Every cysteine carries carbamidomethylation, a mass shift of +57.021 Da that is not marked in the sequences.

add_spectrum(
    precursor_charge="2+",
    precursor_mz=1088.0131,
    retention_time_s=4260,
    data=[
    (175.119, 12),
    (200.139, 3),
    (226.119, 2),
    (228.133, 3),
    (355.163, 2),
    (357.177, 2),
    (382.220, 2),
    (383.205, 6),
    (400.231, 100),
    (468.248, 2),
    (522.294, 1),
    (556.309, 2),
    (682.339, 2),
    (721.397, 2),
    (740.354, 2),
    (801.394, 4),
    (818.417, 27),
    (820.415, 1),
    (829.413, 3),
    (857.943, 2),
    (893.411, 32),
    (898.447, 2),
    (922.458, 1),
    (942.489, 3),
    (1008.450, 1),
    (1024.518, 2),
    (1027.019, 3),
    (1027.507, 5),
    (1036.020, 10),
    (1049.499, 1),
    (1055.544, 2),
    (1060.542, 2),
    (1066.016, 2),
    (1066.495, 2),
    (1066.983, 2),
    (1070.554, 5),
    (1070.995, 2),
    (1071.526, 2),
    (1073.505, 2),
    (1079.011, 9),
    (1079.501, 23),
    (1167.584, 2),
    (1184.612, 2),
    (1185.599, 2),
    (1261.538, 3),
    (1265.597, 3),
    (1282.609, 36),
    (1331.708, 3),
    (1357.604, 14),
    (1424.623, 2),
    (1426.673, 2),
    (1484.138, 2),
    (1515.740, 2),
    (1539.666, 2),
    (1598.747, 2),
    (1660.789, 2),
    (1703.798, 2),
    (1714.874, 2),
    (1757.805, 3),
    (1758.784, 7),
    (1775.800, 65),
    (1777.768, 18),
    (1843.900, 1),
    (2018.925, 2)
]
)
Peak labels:
175.119	y1 +R
400.231	y3 +PQ
893.411	y8
1008.450	y9 +D
1357.604	y12 +SYV
2018.925	y19
818.417	b8
1167.584	b11 +SYV
1282.609	b12 +D
1426.673	b14 +GS
1660.789	b16 +SF
1775.800	b17 +D
382.220	y3-H2O
383.205	y3-NH3
801.394	b8-NH3
1265.597	b12-NH3
1757.805	b17-H2O
1758.784	b17-NH3
1079.011	p-H2O++
1079.501	p-NH3++
226.119	int PQ
Sequences that fit:
- RAAFGISDSYVDGSSFDPQR - probable, 90%
Molecular formula: C94H139N27O33 | Theoretical neutral mass: 2174.0029 Da | Intensity explained: 75% | Backbone bonds with an ion: 8 of 19 | Protein match: Serine/arginine repetitive matrix protein 2 (SRRM2, Q9UQ35) | Residues: 136-155 | Protein's organism: Homo sapiens | Measured neutral mass: 2174.012 Da

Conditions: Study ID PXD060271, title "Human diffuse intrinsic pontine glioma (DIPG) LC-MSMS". The sample is from Homo sapiens. The protein sample was treated with trypsin for digestion. Spectra were acquired by HCD fragmentation; the instrument was Q Exactive HF.